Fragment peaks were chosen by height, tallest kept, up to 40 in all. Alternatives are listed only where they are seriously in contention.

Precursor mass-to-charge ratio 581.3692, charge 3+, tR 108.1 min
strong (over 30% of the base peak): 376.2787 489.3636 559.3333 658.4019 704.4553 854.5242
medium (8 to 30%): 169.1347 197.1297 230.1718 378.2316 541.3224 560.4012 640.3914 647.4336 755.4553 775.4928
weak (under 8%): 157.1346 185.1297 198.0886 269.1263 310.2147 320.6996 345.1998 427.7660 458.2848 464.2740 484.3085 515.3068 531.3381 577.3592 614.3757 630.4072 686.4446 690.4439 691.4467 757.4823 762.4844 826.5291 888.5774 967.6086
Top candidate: (+229.16)-DLTVPVLAGSALK(+229.16) (confidence 0.99)
Calculated monoisotopic mass: 1741.0755 Da; Mass error: +5.9 ppm; Backbone bonds with an ion: 12 of 12
Fragment ions: 376.2787 = y1, 489.3636 = y2, 560.4012 = y3, 647.4336 = y4, 704.4553 = y5, 775.4928 = y6, 888.5774 = y7, 345.1998 = b1, 458.2848 = b2, 559.3333 = b3, 658.4019 = b4, 755.4553 = b5, 854.5242 = b6, 967.6086 = b7, 630.4072 = y4-NH3, 686.4446 = y5-H2O, 757.4823 = y6-H2O, 690.4439 = y12-H2O^2, 541.3224 = b3-H2O, 640.3914 = b4-H2O, 531.3381 = a3, 826.5291 = a6, 157.1346 = LA-CO internal, 169.1347 = VP-CO internal, 185.1297 = LA internal, 197.1297 = VP internal, 310.2147 = PVL internal, 230.1718 = intact tag

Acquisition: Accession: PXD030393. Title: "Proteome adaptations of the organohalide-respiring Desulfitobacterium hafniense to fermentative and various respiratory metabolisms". The specimen is from Desulfitobacterium hafniense DCB-2. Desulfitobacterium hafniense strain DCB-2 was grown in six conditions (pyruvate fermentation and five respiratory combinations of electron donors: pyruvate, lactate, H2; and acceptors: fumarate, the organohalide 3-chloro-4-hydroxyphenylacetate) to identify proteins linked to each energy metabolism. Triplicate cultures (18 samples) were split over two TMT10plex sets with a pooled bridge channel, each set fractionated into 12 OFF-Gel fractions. Sample conditions: strain: DCB-2; material: cells; extract: OFF-Gel peptide fraction; fraction: 06. Peptides were produced with trypsin as the protease. Instrument: Orbitrap Fusion Lumos, HCD.